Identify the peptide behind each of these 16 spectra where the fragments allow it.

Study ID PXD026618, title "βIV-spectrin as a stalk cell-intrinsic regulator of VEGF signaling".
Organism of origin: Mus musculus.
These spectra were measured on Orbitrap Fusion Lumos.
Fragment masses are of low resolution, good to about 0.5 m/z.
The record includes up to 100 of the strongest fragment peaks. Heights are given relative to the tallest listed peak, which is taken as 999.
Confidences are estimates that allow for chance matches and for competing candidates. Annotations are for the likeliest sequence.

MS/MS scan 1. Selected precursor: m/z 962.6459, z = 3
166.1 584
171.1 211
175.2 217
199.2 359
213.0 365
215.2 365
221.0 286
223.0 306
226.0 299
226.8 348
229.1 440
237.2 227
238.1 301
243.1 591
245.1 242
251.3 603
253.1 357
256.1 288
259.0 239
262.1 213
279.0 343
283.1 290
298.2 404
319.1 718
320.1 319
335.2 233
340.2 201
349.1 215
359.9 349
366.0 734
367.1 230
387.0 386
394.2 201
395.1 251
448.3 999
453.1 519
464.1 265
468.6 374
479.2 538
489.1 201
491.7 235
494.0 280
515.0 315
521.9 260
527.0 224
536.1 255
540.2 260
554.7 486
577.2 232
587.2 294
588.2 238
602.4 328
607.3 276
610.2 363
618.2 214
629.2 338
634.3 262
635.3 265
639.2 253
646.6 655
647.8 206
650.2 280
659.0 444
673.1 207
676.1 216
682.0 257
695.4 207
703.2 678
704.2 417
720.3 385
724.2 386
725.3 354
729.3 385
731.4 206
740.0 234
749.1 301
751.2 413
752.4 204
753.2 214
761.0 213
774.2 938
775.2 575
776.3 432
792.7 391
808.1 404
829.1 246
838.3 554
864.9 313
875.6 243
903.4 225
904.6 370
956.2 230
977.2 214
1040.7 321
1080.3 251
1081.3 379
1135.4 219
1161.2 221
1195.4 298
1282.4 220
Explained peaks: y4 = 448.3 | y8-H3PO4 = 774.2 | b3 = 366.0 | y3 = 319.1 | y7-H3PO4 = 703.2 | b2 = 251.3 | y8-H3PO4 isotope = 775.2 | b7 = 838.3 | b4 = 479.2 | b12-H3PO4++ = 724.2 | a2 = 223.0 | y6 = 634.3 | b9 = 1080.3 | y2-NH3 = 245.1 | y5 = 577.2 | b3 isotope = 367.1 | y15++ = 903.4 | y1 = 175.2 | y2 = 262.1
Sequence: IHDLEDDLEMS(+79.97)S(+79.97)DAS(+79.97)DAS(+79.97)GEEGSR via the M+1 peak 0.99
Calculated monoisotopic mass: 2883.9110 Da

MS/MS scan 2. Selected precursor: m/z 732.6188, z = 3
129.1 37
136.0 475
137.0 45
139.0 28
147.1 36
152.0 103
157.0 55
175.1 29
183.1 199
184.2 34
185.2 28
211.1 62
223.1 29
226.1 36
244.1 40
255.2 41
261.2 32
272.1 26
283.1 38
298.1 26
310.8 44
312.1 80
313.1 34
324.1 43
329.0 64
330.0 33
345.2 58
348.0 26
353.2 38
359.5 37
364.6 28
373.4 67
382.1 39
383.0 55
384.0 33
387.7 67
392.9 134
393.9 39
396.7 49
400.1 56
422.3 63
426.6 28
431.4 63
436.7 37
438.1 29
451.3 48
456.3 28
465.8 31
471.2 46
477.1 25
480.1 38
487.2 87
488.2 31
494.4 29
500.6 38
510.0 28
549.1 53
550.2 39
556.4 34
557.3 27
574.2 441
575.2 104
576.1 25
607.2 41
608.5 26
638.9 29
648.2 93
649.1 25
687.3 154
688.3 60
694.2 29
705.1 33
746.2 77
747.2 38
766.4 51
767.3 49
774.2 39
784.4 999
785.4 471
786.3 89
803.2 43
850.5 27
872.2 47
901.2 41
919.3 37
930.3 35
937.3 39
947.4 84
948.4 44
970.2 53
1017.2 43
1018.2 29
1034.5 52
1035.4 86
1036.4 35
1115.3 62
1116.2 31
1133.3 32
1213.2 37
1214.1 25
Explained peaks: y8 = 784.4 | immonium Y = 136.0 | y8 isotope = 785.4 | y6 = 574.2 | y7 = 687.3 | y8++ = 392.9 | y6 isotope = 575.2 | y13++ = 648.2 | y5 = 487.2 | y9 = 947.4 | y3-NH3 = 312.1 | y3 = 329.0 | y7 isotope = 688.3 | y4 = 400.1 | y10 = 1034.5 | y8-H2O = 766.4 | y9 isotope = 948.4 | b5-H3PO4++ = 324.1 | b7 = 901.2 | b2 = 244.1 | y4-H2O = 382.1 | b4-H3PO4 = 480.1 | b2-H2O = 226.1 | y5 isotope = 488.2 | y1 = 175.1 | y2 = 272.1
Sequence: SRS(+79.97)S(+79.97)S(+79.97)VGSSSSYPISSAGPR 0.85; else S(+79.97)RSS(+79.97)S(+79.97)VGSSSSYPISSAGPR 0.10
Same sequence; the site is what is uncertain.
Calculated monoisotopic mass: 2194.8334 Da

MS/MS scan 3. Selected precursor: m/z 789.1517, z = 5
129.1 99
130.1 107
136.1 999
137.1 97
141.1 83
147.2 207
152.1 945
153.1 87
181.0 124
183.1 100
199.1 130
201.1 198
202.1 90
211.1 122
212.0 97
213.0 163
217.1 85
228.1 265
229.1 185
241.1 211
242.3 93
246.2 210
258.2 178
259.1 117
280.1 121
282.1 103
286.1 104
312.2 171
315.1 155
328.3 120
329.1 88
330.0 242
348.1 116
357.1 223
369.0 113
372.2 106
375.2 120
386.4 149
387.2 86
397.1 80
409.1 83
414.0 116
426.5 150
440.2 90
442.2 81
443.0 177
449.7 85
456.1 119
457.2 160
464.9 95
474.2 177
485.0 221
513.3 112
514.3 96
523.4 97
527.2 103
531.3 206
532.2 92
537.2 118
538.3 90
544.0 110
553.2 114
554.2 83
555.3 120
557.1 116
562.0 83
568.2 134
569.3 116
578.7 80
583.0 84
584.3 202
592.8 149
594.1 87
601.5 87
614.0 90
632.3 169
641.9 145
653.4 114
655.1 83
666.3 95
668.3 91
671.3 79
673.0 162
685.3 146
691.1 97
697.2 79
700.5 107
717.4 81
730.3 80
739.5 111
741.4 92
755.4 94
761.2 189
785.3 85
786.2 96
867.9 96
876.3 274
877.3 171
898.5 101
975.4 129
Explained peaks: no assignments
Sequence: unknown

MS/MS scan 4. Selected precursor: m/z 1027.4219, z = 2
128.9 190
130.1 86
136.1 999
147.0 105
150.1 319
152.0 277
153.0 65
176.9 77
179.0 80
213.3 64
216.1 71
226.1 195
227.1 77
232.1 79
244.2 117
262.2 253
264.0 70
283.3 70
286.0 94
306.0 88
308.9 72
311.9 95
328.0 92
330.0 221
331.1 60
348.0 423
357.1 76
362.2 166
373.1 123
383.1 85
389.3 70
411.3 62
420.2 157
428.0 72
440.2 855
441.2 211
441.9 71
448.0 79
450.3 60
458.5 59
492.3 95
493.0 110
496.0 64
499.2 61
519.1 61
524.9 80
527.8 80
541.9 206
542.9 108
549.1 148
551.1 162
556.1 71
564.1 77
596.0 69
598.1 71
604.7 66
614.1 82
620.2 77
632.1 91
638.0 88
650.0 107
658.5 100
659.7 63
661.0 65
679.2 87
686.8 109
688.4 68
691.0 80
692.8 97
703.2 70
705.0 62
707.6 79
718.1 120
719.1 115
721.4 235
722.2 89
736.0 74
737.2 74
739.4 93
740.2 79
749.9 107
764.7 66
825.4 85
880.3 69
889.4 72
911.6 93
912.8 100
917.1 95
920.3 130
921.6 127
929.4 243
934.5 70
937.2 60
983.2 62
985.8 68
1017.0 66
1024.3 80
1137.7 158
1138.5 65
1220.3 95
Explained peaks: b4-H3PO4 = 440.2 | y2 = 262.2 | b4-H3PO4 isotope = 441.2 | b2-H2O = 226.1 | y11 = 1137.7 | y5 = 549.1 | y3-H2O = 373.1 | b2 = 244.2 | y1 = 147.0 | y4 = 492.3 | y9 = 911.6 | b3 = 357.1 | y7 = 737.2 | a7 = 889.4 | a2 = 216.1 | y11 isotope = 1138.5
Sequence: SRLT(+79.97)PTT(+79.97)PESSSTGTEDK 0.45; else SRLTPT(+79.97)T(+79.97)PESSSTGTEDK 0.30
Same sequence; the site is what is uncertain.

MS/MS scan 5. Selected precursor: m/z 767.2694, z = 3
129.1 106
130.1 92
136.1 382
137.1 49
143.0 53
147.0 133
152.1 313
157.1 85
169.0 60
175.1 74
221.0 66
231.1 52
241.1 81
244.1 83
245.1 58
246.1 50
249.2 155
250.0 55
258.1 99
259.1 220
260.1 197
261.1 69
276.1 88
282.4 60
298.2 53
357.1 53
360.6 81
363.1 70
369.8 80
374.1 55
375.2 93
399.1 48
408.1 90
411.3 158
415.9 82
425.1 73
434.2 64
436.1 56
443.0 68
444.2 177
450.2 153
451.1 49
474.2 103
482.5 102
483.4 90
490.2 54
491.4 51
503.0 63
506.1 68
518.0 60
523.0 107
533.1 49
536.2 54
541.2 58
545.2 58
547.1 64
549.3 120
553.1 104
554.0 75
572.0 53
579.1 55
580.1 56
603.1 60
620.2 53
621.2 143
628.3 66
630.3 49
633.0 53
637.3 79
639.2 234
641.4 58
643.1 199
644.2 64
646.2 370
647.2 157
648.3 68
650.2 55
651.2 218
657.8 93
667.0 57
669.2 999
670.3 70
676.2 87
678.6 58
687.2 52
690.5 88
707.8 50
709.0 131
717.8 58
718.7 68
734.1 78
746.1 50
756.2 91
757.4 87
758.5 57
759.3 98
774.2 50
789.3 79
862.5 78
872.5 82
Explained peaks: y11-H2O++ = 669.2 | immonium Y = 136.1 | b10++ = 639.2 | y2-NH3 = 259.1 | b4 = 444.2 | y1 = 147.0 | a1 or y1-H2O = 129.1 | y4 = 474.2 | b2 = 258.1 | y3 = 375.2 | y2 = 276.1 | b2-NH3 = 241.1 | y5 = 637.3 | b12-H3PO4++ = 718.7
Sequence: RTADS(+79.97)S(+79.97)S(+79.97)SEDEEEYVVEK 0.20; else RTADS(+79.97)SS(+79.97)S(+79.97)EDEEEYVVEK 0.10; else RTADSS(+79.97)S(+79.97)S(+79.97)EDEEEYVVEK 0.10; else RTADS(+79.97)S(+79.97)SS(+79.97)EDEEEYVVEK 0.10
Same sequence; the site is what is uncertain.

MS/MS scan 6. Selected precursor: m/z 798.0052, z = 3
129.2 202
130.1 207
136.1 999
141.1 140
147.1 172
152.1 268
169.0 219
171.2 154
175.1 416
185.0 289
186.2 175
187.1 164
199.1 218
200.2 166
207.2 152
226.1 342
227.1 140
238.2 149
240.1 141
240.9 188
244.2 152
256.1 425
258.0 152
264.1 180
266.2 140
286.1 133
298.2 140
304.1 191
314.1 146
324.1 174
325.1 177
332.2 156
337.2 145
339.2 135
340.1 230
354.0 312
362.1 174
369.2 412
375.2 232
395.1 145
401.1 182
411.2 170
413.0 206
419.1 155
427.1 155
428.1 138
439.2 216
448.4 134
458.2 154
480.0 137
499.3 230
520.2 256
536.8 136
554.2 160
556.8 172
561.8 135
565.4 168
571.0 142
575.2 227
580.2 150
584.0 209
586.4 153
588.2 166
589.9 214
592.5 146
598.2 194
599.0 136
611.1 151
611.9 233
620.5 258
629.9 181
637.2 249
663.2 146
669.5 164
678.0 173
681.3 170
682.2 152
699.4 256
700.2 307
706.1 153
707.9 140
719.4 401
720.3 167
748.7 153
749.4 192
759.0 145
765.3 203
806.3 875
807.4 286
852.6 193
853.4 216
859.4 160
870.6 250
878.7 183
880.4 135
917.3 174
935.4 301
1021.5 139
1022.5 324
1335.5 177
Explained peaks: immonium Y = 136.1 | y8 = 806.3 | b3 = 256.1 | y1 = 175.1 | y7 = 719.4 | y10 = 1022.5 | y9 = 935.4 | b2 = 185.0 | y8 isotope = 807.4 | b5 = 520.2 | b11-H2O++ = 611.9 | y3 = 375.2 | y5 = 575.2 | precursor-H3PO4+++ = 765.3 | y2 = 304.1 | y7 isotope = 720.3 | b8 = 859.4 | b4 = 419.1 | y2-H2O = 286.1
Sequence: SPAYTPQNVDS(+79.97)ESESGSSIAER via the M+1 peak 0.80; else SPAYTPQNVDSES(+79.97)ESGSSIAER via the M+1 peak 0.15
Same sequence; the site is what is uncertain.

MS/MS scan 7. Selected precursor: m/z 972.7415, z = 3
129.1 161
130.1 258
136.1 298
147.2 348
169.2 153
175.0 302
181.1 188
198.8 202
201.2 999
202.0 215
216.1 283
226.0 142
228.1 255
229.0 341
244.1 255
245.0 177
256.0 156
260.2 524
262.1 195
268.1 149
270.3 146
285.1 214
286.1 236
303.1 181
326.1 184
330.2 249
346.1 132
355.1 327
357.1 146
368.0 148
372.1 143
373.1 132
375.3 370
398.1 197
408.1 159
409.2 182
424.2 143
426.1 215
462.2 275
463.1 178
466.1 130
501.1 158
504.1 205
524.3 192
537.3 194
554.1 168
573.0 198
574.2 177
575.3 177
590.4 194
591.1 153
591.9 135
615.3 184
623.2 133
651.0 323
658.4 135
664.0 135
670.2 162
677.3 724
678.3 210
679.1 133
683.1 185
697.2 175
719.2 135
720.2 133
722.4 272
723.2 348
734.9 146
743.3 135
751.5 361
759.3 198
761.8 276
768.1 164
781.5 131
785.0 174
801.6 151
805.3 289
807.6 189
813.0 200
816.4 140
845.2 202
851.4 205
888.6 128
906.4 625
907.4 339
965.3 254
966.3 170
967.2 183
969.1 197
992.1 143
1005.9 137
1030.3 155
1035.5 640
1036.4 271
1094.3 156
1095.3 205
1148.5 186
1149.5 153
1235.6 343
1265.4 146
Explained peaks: no assignments
Sequence: unidentified

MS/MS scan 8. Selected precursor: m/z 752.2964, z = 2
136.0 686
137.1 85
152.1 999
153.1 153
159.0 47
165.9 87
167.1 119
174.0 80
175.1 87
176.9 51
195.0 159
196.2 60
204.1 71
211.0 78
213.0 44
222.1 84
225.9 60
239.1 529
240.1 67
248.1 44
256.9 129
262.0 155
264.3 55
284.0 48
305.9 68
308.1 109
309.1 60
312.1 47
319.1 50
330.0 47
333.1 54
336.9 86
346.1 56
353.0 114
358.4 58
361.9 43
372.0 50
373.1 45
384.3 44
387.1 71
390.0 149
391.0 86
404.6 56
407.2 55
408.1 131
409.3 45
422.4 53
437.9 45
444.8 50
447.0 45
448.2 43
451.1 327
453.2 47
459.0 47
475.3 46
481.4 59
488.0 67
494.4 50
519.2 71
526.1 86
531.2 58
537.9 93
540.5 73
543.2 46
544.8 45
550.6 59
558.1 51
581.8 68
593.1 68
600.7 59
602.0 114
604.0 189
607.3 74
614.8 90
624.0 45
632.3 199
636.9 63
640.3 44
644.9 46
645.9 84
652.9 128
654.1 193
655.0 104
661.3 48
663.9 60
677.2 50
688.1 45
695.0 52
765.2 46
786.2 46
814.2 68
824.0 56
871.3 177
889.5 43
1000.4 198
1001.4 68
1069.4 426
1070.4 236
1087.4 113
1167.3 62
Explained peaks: no assignments
Sequence: unassigned

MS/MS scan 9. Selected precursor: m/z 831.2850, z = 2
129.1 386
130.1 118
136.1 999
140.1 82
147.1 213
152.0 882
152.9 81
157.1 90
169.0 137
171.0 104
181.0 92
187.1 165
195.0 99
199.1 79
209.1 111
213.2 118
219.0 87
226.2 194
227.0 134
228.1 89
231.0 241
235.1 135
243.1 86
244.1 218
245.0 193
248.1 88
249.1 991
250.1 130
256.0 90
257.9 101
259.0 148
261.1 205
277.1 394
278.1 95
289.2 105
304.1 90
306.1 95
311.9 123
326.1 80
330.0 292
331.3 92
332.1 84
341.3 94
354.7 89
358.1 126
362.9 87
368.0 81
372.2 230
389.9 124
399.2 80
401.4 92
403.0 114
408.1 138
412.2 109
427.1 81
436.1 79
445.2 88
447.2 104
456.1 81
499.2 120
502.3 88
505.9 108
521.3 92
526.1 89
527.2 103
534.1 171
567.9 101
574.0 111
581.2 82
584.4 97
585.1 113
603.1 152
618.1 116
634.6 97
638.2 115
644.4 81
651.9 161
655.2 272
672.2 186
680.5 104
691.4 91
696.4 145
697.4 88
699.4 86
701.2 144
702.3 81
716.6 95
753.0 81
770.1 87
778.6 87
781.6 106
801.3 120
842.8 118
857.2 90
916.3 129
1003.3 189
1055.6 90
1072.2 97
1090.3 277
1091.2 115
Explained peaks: a2 = 249.1 | b2 = 277.1 | y1-H2O = 129.1 | y3-H2O = 372.2 | y2-NH3 = 244.1 | y1 = 147.1 | y2 = 261.1 | b2-H2O = 259.0 | y6 = 701.2 | b3-H2O = 358.1 | y4 = 447.2 | b4-H2O = 445.2 | y2-H2O = 243.1 | y6 isotope = 702.3
Sequence: EFVSSDES(+79.97)S(+79.97)SGENK 0.40; else EFVS(+79.97)SDESS(+79.97)SGENK 0.30; else EFVSS(+79.97)DESS(+79.97)SGENK 0.20
Same sequence; the site is what is uncertain.

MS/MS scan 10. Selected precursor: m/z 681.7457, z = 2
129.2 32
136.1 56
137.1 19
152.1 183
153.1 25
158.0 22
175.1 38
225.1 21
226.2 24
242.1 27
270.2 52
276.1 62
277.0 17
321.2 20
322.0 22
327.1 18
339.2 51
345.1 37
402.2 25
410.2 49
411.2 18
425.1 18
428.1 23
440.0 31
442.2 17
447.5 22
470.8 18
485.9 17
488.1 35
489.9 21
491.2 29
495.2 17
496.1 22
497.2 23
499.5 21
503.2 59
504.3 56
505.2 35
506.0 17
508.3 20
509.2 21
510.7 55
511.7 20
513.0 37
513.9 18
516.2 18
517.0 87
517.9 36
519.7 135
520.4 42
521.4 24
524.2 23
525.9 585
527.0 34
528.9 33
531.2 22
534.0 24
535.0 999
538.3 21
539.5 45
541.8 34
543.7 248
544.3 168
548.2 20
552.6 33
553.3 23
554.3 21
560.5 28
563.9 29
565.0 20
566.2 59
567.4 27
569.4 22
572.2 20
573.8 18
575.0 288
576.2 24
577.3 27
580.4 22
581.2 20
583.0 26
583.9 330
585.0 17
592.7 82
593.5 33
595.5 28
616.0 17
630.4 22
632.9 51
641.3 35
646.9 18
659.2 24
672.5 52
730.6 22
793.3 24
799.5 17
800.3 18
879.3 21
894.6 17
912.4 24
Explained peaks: no assignments
Sequence: no peptide assigned

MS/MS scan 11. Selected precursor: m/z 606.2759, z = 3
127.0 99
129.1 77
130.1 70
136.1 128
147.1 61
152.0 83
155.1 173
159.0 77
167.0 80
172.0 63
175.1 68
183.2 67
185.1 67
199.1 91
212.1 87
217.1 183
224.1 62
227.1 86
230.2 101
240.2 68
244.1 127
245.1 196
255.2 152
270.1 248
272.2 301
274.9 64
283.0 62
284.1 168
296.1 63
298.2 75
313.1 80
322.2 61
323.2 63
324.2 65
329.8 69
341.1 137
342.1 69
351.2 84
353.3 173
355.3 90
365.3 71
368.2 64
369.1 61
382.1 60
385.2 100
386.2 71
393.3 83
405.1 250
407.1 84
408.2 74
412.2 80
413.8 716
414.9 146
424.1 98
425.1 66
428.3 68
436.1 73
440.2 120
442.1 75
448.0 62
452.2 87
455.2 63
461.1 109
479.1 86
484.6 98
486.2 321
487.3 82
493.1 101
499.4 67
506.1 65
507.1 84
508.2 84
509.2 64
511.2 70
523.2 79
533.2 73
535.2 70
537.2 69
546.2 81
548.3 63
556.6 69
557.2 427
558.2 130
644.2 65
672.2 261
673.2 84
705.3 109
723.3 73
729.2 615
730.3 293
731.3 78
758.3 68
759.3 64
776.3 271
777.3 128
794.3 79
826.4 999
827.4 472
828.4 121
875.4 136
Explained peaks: y8 = 826.4 | y8++ = 413.8 | y7 = 729.2 | y8 isotope = 827.4 | y5 = 557.2 | y4 = 486.2 | y2 = 272.2 | y7 isotope = 730.3 | y6 = 672.2 | b2 = 155.1 | b3 = 284.1 | b4 = 341.1 | y5 isotope = 558.2 | y3 = 385.2 | a2 = 127.0 | y6 isotope = 673.2 | y4 isotope = 487.3 | a4 = 313.1 | b9-H3PO4 = 794.3 | b8-H3PO4 = 723.3 | y1 = 175.1 | y3-NH3 = 368.2
Sequence: GPEGSS(+79.97)PEAVPGDATIPR 0.85; else GPEGS(+79.97)SPEAVPGDATIPR 0.10
Same sequence; the site is what is uncertain.
Calculated monoisotopic mass: 1815.8040 Da

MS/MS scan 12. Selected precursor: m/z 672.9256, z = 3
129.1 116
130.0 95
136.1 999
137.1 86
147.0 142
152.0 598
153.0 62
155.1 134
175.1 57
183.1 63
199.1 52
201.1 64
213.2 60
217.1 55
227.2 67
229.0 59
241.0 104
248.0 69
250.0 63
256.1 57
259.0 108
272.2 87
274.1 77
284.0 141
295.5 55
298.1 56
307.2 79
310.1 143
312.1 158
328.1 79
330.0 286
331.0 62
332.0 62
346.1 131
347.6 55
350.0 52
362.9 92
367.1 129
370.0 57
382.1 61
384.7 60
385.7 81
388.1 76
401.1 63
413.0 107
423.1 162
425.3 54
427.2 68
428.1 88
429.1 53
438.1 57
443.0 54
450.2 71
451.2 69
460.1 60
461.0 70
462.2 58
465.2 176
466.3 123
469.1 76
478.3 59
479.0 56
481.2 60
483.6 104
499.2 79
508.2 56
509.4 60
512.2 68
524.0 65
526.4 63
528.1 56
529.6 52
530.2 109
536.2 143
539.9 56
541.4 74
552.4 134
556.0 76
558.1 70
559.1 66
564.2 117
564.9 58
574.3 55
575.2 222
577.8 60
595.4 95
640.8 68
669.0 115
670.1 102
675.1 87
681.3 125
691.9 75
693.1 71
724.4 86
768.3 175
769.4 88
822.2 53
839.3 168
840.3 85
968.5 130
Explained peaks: immonium Y = 136.1 | y6 = 768.3 | y7 = 839.3 | y3 = 423.1 | y2 = 310.1 | y1 = 147.0 | y8 = 968.5 | y5 = 681.3 | b5-H3PO4 = 564.2 | y6 isotope = 769.4 | b12-H2O++ = 724.4 | y7 isotope = 840.3 | b2-H3PO4 = 183.1 | b7-H3PO4 = 822.2 | b3-H3PO4 = 350.0
Sequence: S(+79.97)LS(+79.97)DVEEEEASEELYK 0.99
Calculated monoisotopic mass: 2015.7538 Da

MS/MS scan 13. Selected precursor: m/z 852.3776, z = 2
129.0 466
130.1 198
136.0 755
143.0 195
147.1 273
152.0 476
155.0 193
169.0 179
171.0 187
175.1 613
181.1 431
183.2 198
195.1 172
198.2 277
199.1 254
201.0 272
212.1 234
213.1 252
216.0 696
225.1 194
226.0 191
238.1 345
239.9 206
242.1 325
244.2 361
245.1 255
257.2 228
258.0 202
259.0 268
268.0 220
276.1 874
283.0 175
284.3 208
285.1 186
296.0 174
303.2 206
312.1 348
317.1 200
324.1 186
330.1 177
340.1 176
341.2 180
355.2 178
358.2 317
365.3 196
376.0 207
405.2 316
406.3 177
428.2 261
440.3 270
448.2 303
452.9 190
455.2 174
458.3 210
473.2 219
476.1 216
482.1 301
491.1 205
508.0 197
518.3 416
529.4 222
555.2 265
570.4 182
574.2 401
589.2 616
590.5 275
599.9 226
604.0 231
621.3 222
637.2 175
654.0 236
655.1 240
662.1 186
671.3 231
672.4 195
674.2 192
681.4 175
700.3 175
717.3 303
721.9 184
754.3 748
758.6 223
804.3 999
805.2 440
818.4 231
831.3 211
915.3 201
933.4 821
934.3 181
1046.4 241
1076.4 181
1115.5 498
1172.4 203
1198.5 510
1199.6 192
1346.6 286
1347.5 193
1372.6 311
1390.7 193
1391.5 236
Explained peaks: y7 = 804.3 | y2 = 276.1 | y8 = 933.4 | b2 = 216.0 | y5 = 589.2 | y1 = 175.1 | y10-H3PO4 or b10 = 1115.5 | y7 isotope = 805.2 | y4 = 518.3 | y3 = 405.2 | y6 = 717.3 | b2-H2O = 198.2 | y2-NH3 = 259.0 | y9 = 1046.4 | b5-H2O = 473.2 | b3 = 303.2 | b5 = 491.1 | y13-H3PO4 = 1390.7 | y8 isotope = 934.3 | y6-NH3 = 700.3
Sequence: SQSSTS(+79.97)LESQALETR 0.50; else SQSS(+79.97)TSLESQALETR 0.30; else SQSST(+79.97)SLESQALETR 0.10; else SQS(+79.97)STSLESQALETR 0.10
Same sequence; the site is what is uncertain.

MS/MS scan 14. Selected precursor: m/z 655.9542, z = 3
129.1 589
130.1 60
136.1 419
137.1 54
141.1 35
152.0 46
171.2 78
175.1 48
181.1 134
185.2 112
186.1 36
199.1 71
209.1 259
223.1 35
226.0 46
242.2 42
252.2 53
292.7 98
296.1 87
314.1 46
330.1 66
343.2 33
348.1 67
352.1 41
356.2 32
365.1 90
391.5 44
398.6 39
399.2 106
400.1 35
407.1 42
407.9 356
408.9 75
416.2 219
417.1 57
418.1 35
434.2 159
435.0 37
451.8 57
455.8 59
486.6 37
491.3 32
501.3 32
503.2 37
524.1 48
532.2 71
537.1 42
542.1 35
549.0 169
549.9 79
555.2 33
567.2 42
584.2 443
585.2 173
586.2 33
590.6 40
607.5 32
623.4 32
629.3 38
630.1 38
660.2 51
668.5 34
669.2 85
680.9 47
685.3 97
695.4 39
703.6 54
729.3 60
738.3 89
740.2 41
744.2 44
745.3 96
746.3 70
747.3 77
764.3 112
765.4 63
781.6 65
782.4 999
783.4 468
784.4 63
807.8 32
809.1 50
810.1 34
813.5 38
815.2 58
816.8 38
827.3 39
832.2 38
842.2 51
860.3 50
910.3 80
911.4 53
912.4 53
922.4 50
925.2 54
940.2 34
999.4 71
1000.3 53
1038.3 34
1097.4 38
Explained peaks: y8 = 782.4 | y8 isotope = 783.4 | y6 = 584.2 | b2 = 209.1 | y4 = 416.2 | y6 isotope = 585.2 | a2 = 181.1 | y8-H2O = 764.3 | y4-NH3 = 399.2 | y6++ = 292.7 | y7 = 685.3 | b4-H3PO4 = 365.1 | b3 = 296.1 | y13++ = 669.2 | y9 = 910.3 | b5-H3PO4 = 532.2 | y4 isotope = 417.1 | b8-H2O = 925.2 | y9 isotope = 911.4 | y1 = 175.1 | b13++ = 740.2 | b5 = 630.1 | y4-NH3 isotope = 400.1
Sequence: HASS(+79.97)S(+79.97)PESLKPTPAPGSR 0.60; else HAS(+79.97)SS(+79.97)PESLKPTPAPGSR 0.10; else HASS(+79.97)SPES(+79.97)LKPTPAPGSR 0.10; else HASSS(+79.97)PES(+79.97)LKPTPAPGSR 0.10
Same sequence; the site is what is uncertain.

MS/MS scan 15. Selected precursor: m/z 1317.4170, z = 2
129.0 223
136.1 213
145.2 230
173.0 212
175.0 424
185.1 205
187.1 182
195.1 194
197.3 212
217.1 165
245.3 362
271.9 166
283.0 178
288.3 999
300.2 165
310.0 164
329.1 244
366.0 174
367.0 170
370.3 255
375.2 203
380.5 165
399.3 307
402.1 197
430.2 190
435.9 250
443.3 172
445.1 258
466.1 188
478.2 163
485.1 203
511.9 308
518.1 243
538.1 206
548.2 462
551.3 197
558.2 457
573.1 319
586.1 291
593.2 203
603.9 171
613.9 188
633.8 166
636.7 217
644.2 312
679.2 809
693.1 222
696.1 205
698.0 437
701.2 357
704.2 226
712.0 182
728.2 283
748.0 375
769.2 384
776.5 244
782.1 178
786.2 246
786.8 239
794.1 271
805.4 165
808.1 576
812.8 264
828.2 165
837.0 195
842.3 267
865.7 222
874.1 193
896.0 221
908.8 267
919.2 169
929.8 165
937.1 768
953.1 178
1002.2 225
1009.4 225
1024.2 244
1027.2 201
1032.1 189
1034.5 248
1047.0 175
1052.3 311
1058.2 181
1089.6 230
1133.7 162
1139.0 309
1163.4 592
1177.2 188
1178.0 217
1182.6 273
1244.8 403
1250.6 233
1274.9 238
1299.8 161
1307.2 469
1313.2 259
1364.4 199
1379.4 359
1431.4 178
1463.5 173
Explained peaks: y5 = 679.2 | y7 = 937.1 | y9-H2O = 1163.4 | y6 = 808.1 | y4 = 548.2 | y1 = 175.0 | y11-H3PO4 = 1379.4 | y8 = 1052.3 | immonium Y = 136.1 | b2 = 173.0 | b6 = 593.2 | a5 = 402.1 | b5 = 430.2 | b4-H2O = 283.0
Sequence: TAAGEYDS(+79.97)DS(+79.97)ES(+79.97)EDEEMMEIR 0.85
Calculated monoisotopic mass: 2632.8149 Da

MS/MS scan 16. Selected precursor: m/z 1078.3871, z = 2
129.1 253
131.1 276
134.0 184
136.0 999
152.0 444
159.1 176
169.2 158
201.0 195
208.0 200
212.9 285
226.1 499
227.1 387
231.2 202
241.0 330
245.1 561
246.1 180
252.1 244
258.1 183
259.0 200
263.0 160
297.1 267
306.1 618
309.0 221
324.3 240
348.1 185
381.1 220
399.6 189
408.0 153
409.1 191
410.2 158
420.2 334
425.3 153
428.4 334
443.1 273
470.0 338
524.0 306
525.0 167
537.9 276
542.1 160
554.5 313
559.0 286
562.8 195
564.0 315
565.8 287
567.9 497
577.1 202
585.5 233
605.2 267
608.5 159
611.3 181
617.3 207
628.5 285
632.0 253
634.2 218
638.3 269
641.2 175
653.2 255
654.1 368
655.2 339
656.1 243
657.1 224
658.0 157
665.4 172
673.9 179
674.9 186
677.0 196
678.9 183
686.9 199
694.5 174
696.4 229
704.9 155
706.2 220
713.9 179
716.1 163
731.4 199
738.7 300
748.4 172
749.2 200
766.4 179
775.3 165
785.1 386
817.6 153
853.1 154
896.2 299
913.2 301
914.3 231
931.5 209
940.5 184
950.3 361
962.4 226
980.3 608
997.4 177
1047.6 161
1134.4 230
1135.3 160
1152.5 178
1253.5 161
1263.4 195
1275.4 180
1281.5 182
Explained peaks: no assignments
Sequence: unidentified